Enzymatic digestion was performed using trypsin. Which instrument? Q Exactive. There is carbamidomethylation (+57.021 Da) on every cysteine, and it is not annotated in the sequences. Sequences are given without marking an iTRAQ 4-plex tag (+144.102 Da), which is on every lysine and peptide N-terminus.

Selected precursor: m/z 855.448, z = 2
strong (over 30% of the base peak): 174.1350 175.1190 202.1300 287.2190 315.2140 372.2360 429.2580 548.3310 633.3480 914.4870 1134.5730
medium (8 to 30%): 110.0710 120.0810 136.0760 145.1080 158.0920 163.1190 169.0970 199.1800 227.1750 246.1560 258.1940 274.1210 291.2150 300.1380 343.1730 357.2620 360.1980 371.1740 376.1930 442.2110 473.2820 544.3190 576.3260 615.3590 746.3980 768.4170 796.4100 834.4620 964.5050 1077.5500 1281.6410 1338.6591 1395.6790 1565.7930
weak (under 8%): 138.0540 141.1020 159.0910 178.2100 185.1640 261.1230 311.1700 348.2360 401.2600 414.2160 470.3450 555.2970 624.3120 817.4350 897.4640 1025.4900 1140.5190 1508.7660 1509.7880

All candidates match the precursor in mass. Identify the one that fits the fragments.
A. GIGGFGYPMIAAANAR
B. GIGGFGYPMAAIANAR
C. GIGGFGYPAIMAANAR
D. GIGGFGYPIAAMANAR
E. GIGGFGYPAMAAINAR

E fits best.

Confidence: 99%
Explained peaks: 175.1190 y1, 246.1560 y2, 360.1980 y3, 473.2820 y4, 544.3190 y5, 615.3590 y6, 746.3980 y7, 817.4350 y8, 914.4870 y9, 1077.5500 y10, 1134.5730 y11, 1281.6410 y12, 1338.6591 y13, 1395.6790 y14, 1508.7660 y15, 202.1300 b1, 315.2140 b2, 372.2360 b3, 429.2580 b4, 576.3260 b5, 633.3480 b6, 796.4100 b7, 964.5050 b9, 158.0920 y1-NH3, 343.1730 y3-NH3, 897.4640 y9-NH3, 174.1350 a1, 287.2190 a2, 401.2600 a4, 548.3310 a5, 768.4170 a7, 141.1020 internal PA-CO, 169.0970 internal PA, 261.1230 internal YP, 274.1210 internal AMA, 300.1380 internal PAM, 371.1740 internal PAMA, 442.2110 internal PAMAA, 555.2970 internal PAMAAI, 120.0810 imm. F, 136.0760 imm. Y, 145.1080 tag ion